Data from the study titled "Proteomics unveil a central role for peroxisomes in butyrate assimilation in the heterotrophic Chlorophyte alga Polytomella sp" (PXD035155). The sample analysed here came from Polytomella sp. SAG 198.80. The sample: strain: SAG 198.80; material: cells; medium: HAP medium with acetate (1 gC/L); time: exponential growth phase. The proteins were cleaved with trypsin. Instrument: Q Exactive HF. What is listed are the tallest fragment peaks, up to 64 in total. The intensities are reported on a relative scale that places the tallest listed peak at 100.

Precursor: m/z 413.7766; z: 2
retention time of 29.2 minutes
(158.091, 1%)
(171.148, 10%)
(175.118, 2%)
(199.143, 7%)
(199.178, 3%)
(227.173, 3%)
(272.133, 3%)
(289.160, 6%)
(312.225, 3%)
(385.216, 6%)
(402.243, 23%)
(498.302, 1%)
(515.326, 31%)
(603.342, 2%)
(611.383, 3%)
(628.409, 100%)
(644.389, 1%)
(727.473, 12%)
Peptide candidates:
* VVLLLGGR 0.99
Elemental formula: C38H71N11O9; Theoretical neutral mass: 825.5436 Da; Mass error: -6.0 ppm; Cleavages seen: 6 of 7; Stretches of unproven order: none
What each peak is: 158.091 y1-NH3+, 171.148 a2+, 175.118 y1+, 199.143 b2+, 199.178 int(LL-CO), 227.173 int(LL), 272.133 y3-NH3+, 289.160 y3+, 312.225 b3+, 385.216 y4-NH3+, 402.243 y4+, 498.302 y5-NH3+, 515.326 y5+, 611.383 y6-NH3+, 628.409 y6+, 727.473 y7+